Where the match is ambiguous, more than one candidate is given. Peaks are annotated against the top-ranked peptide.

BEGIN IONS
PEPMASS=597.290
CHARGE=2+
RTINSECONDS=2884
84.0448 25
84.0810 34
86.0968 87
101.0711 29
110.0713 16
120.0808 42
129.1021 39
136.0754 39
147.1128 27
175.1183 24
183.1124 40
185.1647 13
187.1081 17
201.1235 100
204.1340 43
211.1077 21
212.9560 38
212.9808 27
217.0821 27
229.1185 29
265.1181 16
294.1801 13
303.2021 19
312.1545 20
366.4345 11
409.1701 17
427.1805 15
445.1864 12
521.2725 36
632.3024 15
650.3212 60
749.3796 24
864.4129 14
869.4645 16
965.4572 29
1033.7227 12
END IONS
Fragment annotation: 84.0448 E-H2O immonium, 84.0810 K-NH3 immonium, 129.1021 y(1)-H2O, 147.1128 y(1), 187.1081 y(2)-NH3, 201.1235 a(2), 204.1340 y(2), 211.1077 b(2)-H2O, 217.0821 internal TD, 229.1185 b(2), 303.2021 y(3), 312.1545 b(3)-H2O, 427.1805 b(4)-H2O, 445.1864 b(4), 521.2725 y(5), 632.3024 y(6)-H2O, 650.3212 y(6), 749.3796 y(7), 864.4129 y(8), 965.4572 y(9)
Match: EVTDVESMVGK (high, 99%)
PTMs: none
Molecular formula: C49H84N12O20S
Intensity explained: 58%
Bond coverage: 8 of 10
Protein match: Dedicator of cytokinesis 8 (DOCK8, E1BNA6)
Taxon: Bos taurus
Order not fixed by the main ion series: E1-V2, S7-M8

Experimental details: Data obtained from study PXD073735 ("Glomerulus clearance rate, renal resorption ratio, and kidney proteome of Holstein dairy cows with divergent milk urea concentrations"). The specimen is from Bos taurus. Sample details: strain: German Holstein; material: kidney cortex and medulla; medium: total mixed ration, 15% crude protein. Digestion was done with trypsin. MS instrument: Q Exactive HF.